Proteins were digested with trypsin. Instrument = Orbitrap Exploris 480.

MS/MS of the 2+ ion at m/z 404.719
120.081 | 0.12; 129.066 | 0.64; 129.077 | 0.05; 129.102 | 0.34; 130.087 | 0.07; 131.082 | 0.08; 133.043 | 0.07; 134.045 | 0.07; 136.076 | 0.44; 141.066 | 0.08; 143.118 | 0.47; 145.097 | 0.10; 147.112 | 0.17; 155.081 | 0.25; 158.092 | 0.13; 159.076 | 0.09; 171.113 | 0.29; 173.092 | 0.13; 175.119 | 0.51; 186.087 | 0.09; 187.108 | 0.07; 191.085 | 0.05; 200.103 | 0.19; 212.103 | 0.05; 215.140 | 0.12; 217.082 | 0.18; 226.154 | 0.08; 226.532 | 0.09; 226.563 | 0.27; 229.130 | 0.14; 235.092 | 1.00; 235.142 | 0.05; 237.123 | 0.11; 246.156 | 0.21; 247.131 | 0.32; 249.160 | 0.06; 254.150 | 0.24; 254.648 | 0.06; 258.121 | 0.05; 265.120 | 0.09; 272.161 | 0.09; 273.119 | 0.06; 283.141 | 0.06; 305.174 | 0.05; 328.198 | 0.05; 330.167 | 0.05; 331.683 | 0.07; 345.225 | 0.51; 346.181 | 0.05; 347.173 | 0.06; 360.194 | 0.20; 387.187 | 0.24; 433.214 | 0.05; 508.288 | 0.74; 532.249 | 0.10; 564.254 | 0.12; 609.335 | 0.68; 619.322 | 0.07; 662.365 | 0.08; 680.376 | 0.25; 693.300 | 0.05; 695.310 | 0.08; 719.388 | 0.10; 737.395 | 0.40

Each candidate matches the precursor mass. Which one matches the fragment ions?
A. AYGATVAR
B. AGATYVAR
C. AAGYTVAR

Candidate B: AGATYVAR.

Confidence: 0.99
Annotation:
175.119: y1
246.156: y2
345.225: y3
508.288: y4
254.648: y4 2+
609.335: y5
305.174: y5 2+
680.376: y6
737.395: y7
129.066: b2
200.103: b3
158.092: y1-NH3
229.130: y2-NH3
328.198: y3-NH3
662.365: y6-H2O
331.683: y6-H2O 2+
719.388: y7-H2O
360.194: y7-H2O 2+
283.141: b4-H2O
143.118: int VA-CO
145.097: int AT-CO
155.081: int AT-H2O
171.113: int VA
173.092: int AT
237.123: int TY-CO
265.120: int TY
136.076: Imm-Y